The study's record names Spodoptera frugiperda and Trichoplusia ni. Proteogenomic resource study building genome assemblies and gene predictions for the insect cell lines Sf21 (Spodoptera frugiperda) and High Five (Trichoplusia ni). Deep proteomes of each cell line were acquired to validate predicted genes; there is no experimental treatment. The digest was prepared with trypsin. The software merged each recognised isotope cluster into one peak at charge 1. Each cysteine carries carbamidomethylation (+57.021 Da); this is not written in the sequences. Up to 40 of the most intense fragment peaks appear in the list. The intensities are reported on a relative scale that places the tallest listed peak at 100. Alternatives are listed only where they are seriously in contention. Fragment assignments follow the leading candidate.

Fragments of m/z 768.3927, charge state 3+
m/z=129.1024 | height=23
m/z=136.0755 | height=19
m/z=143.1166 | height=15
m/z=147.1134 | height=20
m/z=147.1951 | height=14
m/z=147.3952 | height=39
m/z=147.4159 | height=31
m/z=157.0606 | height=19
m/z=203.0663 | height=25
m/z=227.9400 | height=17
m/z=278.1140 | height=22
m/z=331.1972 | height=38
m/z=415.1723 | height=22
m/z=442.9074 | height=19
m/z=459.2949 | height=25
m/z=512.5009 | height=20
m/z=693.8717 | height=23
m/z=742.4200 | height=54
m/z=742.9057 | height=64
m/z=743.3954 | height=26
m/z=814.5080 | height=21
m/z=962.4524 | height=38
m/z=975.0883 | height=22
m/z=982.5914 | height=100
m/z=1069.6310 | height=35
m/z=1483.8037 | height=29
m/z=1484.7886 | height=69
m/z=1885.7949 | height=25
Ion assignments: y1-H2O 129.10, y1 147.11, b2 203.07, y3 331.20, y4 459.29, y13 2+ 693.87, y7 814.51, y9 982.59, y10 1069.63, y14 1483.80
Candidate peptides:
#1 SDSNTTLTPSTESPALEIKPSK (0.90)
Chemical formula: C97H163N25O39
Theoretical neutral mass: 2302.1540 Da
Error: +1.0 ppm
Order taken from the database: S1-D2, S3-T8, S10-E12, P14-A15, L16-I18, P20-S21